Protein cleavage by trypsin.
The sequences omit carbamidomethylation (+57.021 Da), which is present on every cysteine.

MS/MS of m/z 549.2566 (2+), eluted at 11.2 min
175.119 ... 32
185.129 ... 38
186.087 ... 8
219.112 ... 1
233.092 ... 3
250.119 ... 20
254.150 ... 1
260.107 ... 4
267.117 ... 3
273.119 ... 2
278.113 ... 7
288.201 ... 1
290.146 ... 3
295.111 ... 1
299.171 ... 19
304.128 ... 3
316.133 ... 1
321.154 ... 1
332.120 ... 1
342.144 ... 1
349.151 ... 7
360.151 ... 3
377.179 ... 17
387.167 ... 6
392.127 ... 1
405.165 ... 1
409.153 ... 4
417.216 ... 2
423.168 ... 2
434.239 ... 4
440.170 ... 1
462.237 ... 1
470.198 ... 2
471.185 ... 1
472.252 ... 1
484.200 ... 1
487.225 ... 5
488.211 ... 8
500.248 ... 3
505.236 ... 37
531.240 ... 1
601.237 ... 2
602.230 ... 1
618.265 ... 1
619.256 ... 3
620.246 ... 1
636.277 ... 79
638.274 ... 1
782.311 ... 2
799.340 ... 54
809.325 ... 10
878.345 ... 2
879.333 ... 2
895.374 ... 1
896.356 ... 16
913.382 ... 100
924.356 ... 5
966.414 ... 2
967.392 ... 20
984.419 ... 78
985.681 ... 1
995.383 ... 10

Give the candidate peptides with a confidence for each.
{"IANYMQSDR": 0.99}

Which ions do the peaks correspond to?
913.382 [y7], 636.277 [y5], 984.419 [y8], 799.340 [y6], 185.129 [b2], 505.236 [y4], 175.119 [y1], 967.392 [y8-NH3], 250.119 [internal NY-CO], 299.171 [b3], 377.179 [y3], 896.356 [y7-NH3], 488.211 [y4-NH3], 186.087 [internal AN], 278.113 [internal NY], 349.151 [internal ANY], 487.225 [y4-H2O], 434.239 [a4], 409.153 [internal NYM], 260.107 [internal MQ], 619.256 [y5-NH3], 267.117 [internal YM-CO], 360.151 [y3-NH3], 290.146 [y2], 782.311 [y6-NH3], 273.119 [y2-NH3], 423.168 [internal YMQ], 966.414 [y8-H2O], 895.374 [y7-H2O], 462.237 [b4], 295.111 [internal YM], 618.265 [y5-H2O], 484.200 [y8-NH3²⁺]

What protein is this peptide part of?
Glutathione S-transferase (GSTM3, M3XX38, Mustela putorius), residues 199 to 207 (not unique: other genes encoding it, 1).

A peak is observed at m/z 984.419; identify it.
m/z 984.419 is due to y8, that is, the last 8 residues (ANYMQSDR), charge 1+.

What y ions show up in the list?
y1, y2, y3, y4, y5, y6, y7 and y8.

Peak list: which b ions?
b2, b3 and b4.